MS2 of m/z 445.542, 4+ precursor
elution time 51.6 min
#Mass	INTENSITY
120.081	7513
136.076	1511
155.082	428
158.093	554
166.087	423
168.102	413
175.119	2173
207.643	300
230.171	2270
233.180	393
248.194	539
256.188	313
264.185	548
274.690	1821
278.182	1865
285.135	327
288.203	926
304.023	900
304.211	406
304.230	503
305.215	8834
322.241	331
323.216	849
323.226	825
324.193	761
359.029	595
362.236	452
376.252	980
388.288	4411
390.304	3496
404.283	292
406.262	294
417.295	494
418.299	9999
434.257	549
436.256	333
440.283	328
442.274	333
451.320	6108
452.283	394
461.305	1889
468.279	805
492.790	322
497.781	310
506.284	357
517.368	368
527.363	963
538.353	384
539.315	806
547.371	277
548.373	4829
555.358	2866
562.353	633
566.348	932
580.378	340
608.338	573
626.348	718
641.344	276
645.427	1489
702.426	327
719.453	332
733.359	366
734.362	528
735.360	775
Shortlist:
1) (+304.21)-IHFK(+304.21)PPK(+304.21) (confidence 99%)
Modified residues: a TMTpro tag on the N-terminus, a TMTpro tag on K4 and a TMTpro tag on K7; Intensity explained: 60%; Bonds covered: 6 of 6; From protein: Protein MIX23 (Mix23, A0A8I5ZWL7); Position in protein: 136-142; Protein's organism: Rattus norvegicus; Residues whose order the peaks leave open: none
What each peak is:
120.08  Imm-F
274.69  y2(2+)
278.18  b2(2+)
285.14  int HF
305.22  cleaved tag
323.22  y3(2+)
390.30  a1
418.30  b1
451.32  y1
527.36  a2
548.37  y2
555.36  b2
580.38  int FK(+304.21)
645.43  y3
702.43  b3

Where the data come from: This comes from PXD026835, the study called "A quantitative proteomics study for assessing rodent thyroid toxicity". Taxon: Rattus norvegicus. Sample conditions: strain: Wistar (RjHan:WI), male; material: liver; fraction: 1. Digestion enzyme: trypsin. Mass spectrometer Q Exactive HF, fragmentation HCD.